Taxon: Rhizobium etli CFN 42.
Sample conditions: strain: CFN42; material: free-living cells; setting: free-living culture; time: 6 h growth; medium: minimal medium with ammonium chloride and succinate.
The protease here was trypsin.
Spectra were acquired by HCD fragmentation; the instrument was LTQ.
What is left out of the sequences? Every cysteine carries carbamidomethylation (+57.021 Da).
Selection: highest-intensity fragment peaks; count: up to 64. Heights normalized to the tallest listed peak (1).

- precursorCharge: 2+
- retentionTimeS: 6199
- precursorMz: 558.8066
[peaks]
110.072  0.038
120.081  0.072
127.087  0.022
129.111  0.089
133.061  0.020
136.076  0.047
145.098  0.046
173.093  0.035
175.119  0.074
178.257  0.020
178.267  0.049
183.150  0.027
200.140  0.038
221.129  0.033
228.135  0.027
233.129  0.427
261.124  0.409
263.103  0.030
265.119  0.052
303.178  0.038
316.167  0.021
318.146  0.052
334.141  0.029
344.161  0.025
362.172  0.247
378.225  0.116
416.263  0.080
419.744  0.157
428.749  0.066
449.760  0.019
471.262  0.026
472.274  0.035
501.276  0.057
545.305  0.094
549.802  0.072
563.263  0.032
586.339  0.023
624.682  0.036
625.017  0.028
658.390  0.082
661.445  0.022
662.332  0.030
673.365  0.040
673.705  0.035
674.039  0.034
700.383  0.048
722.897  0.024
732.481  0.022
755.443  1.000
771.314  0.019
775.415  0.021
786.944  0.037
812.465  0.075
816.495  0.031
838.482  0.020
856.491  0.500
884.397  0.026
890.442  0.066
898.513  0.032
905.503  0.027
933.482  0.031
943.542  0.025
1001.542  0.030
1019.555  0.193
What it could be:
1. PYTPLELAGR, 0.99
Molecular formula: C51H81N13O15
Calculated mass: 1115.5975 Da
Bonds covered: 8 of 9
Precursor neutral mass: 1115.599 Da
Fragment annotation: y7 (755.44), y8 (856.49), a2 (233.13), b2 (261.12), b3 (362.17), y9 (1019.56), y8-H2O²⁺ (419.74), y7²⁺ (378.23), y5 (545.31), y6 (658.39), y4 (416.26), y1 (175.12), parent-H2O²⁺ (549.80), y8²⁺ (428.75), y9-H2O²⁺ (501.28), internal YT (265.12), Imm-Y (136.08), y3 (303.18), y9-H2O (1001.54), b3-H2O (344.16), y8-H2O (838.48)